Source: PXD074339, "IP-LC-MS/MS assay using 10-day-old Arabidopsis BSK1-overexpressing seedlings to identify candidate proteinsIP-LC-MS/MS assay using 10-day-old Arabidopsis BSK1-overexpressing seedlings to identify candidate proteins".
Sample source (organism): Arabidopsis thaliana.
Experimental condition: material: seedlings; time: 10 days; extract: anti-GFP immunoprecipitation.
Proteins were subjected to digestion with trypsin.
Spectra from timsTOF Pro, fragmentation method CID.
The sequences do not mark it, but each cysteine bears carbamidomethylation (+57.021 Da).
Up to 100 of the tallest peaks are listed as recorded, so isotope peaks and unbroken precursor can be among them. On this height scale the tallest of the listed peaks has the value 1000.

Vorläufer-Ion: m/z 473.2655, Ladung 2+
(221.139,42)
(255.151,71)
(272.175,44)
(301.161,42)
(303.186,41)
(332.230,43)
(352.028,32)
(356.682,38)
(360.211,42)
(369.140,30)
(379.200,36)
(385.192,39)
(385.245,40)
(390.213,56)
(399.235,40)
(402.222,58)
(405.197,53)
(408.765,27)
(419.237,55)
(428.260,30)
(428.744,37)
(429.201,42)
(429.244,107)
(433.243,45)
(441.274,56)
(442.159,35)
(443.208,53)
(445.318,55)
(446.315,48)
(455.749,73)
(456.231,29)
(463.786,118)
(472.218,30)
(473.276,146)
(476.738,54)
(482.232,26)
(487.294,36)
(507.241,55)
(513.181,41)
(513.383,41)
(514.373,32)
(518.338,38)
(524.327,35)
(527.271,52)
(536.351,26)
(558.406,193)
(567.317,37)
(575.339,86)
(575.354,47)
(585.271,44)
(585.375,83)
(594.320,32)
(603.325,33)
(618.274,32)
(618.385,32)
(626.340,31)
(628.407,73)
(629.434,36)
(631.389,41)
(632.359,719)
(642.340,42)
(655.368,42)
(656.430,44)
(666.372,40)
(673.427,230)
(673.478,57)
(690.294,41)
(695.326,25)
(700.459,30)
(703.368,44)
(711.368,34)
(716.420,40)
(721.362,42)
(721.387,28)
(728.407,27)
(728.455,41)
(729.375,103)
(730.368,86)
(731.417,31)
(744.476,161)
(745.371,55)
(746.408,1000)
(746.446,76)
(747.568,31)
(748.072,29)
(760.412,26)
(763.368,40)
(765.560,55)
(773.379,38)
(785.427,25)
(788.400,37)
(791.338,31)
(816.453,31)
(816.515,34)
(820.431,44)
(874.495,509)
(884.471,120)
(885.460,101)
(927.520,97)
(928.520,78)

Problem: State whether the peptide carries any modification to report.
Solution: The answer is no.

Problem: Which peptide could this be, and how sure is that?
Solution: AKNGGVFPR
Certainty: very high

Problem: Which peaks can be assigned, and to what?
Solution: 272.18 y2+, 419.24 y3+, 575.34 y5+, 632.36 y6+, 746.41 y7+, 874.50 y8+, 255.15 y2-NH3+, 402.22 y3-NH3+, 729.38 y7-NH3+, 429.24 y8-NH3++